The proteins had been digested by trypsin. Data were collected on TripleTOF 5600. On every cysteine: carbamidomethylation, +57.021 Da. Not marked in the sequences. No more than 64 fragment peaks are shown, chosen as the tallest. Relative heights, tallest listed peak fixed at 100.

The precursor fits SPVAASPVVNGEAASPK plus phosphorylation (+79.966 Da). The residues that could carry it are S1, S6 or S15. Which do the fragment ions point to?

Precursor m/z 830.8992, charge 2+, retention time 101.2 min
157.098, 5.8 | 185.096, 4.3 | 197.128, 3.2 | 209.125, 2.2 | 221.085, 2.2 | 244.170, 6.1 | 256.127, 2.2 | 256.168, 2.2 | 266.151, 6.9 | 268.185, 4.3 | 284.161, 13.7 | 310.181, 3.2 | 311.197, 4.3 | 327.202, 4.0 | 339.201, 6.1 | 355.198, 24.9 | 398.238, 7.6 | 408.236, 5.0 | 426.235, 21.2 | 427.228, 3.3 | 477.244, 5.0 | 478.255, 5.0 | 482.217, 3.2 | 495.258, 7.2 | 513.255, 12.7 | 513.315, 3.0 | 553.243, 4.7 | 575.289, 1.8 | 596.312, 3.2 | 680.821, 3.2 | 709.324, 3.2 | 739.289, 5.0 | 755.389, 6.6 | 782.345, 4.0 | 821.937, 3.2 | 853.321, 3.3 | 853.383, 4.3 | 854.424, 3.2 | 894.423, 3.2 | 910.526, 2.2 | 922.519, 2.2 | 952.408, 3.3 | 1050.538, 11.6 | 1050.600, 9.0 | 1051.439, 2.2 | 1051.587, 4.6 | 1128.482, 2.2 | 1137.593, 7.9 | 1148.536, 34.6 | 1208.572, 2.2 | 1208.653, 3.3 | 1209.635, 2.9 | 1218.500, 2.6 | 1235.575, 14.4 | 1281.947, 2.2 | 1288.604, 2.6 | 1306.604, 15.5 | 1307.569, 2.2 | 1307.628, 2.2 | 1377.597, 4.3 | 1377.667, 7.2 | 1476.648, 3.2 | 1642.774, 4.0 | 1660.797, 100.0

The assignment to S15 agrees with y5 at 553.243, y7 at 739.289 and y11 at 1148.536, while the assignment to S6 does not. Evidence: b4 at 355.198, b5 at 426.235 and y11 at 1148.536. Fits S15. Does not fit S1. The residue carrying it is S15: SPVAASPVVNGEAAS(+79.97)PK.

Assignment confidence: high, 99%
Annotated peaks:
1660.797 → parent
1148.536 → y11
355.198 → b4
426.235 → b5
1306.604 → y13
1235.575 → y12
284.161 → b3
1050.538 → y11-H3PO4
1137.593 → y12-H3PO4
398.238 → a5
495.258 → b6-H2O
1377.667 → y14
266.151 → b3-H2O
244.170 → y2
339.201 → int. PVAA
157.098 → a2
739.289 → y7
553.243 → y5
185.096 → b2
327.202 → a4
952.408 → y9
197.128 → int. PV
680.821 → y14-NH3++
854.424 → y9-H3PO4
1288.604 → y13-H2O
256.168 → a3